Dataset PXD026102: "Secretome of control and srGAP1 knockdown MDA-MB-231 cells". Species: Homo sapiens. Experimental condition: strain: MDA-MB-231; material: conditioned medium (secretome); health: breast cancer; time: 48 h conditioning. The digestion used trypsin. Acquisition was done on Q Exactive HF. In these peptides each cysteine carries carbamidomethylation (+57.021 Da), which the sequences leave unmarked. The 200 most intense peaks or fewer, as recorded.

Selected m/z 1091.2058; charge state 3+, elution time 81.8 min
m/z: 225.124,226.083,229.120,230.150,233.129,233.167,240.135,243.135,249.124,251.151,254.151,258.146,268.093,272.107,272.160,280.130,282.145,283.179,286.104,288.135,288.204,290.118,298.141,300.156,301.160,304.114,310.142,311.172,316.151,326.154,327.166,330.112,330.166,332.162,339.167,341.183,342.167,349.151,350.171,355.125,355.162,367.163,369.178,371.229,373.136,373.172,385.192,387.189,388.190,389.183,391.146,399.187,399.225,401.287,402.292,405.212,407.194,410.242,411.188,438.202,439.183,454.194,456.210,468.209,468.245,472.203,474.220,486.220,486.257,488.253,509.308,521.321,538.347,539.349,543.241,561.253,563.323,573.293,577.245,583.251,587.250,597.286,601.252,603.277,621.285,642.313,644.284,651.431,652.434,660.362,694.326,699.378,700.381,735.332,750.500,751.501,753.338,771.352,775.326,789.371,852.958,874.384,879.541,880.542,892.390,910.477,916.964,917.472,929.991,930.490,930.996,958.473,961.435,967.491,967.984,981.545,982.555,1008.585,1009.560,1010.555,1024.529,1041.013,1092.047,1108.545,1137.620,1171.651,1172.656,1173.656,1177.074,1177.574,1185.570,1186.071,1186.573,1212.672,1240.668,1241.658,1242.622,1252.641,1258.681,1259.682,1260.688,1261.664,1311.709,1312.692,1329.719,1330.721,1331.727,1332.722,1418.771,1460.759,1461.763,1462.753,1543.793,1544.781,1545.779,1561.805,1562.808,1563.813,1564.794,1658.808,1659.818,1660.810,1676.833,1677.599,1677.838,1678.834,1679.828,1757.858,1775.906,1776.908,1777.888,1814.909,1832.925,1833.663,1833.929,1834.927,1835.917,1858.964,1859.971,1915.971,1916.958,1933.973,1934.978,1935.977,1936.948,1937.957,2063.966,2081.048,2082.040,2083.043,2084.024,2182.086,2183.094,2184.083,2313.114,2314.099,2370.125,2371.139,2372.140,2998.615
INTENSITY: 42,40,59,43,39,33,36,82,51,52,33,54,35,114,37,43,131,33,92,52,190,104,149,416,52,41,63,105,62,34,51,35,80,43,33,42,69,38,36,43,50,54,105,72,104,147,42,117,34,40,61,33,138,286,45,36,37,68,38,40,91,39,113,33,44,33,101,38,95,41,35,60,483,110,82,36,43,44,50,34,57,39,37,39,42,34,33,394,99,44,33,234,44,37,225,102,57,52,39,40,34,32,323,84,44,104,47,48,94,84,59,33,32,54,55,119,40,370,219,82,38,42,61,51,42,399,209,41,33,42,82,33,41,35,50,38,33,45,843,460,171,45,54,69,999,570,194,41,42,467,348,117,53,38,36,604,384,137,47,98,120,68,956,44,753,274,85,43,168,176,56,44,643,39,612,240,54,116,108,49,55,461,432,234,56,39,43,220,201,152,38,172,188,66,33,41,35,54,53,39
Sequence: GIEVSSSELGMTFTGVDTMASYEEVLHLLR (99%)
Modified residues: none
Calculated monoisotopic mass: 3270.5788 Da
Mass error: +5.1 ppm
Matched intensity: 77%
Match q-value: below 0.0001
Organism: Homo sapiens
Order not shown by the fragments: G1-E3, S7-E8, L29-R30
Identified fragments:
225.124 → IE-H2O internal
229.120 → EV internal
240.135 → TGV-H2O internal
243.135 → IE internal
249.124 → TF internal
251.151 → LH internal
258.146 → TGV internal
272.107 → GMT-H2O internal
272.160 → a3
282.145 → b3-H2O
286.104 → SSE-H2O internal
288.204 → y2
290.118 → GMT internal
298.141 → EVS-H2O internal
300.156 → b3
301.160 → b3 13C
304.114 → SSE internal
316.151 → EVS internal
330.166 → SEL internal
332.162 → TFT-H2O internal
350.171 → TFT internal
371.229 → a4
373.172 → TGVD internal
387.189 → SELG internal
388.190 → SELG internal 13C
391.146 → SSSE internal
399.225 → b4
401.287 → y3
402.292 → y3 13C
405.212 → FTGV internal
407.194 → TFTG internal
468.245 → b5-H2O
486.257 → b5
521.321 → y4-NH3
538.347 → y4
539.349 → y4 13C
573.293 → b6
642.313 → b7-H2O
651.431 → y5
652.434 → y5 13C
750.500 → y6
751.501 → y6 13C
771.352 → b8-H2O
789.371 → b8
879.541 → y7
880.542 → y7 13C
916.964 → y16++
917.472 → y16++ 13C
967.491 → y17++
1008.585 → y8
1171.651 → y9
1172.656 → y9 13C
1173.656 → y9 13C2
1177.074 → y21-NH3++
1177.574 → y21-NH3++ 13C
1185.570 → y21++
1186.071 → y21++ 13C
1186.573 → y21++ 13C2
1240.668 → y10-H2O
1258.681 → y10
1259.682 → y10 13C
1260.688 → y10 13C2
1311.709 → y11-H2O
1312.692 → y11-NH3
1329.719 → y11
1330.721 → y11 13C
1331.727 → y11 13C2
1332.722 → y11 13C3
1460.759 → y12
1461.763 → y12 13C
1543.793 → y13-H2O
1561.805 → y13
1562.808 → y13 13C
1563.813 → y13 13C2
1659.818 → y14-NH3
1660.810 → y14-NH3 13C
1676.833 → y14
1677.838 → y14 13C
1678.834 → y14 13C2
1679.828 → y14 13C3
1775.906 → y15
1776.908 → y15 13C
1814.909 → y16-H2O
1832.925 → y16
1833.929 → y16 13C
1834.927 → y16 13C2
1835.917 → y16 13C3
1915.971 → y17-H2O
1916.958 → y17-H2O 13C
1933.973 → y17
1934.978 → y17 13C
1935.977 → y17 13C2
2081.048 → y18
2082.040 → y18 13C
2083.043 → y18 13C2
2182.086 → y19
2183.094 → y19 13C
2184.083 → y19 13C2
2313.114 → y20
2314.099 → y20 13C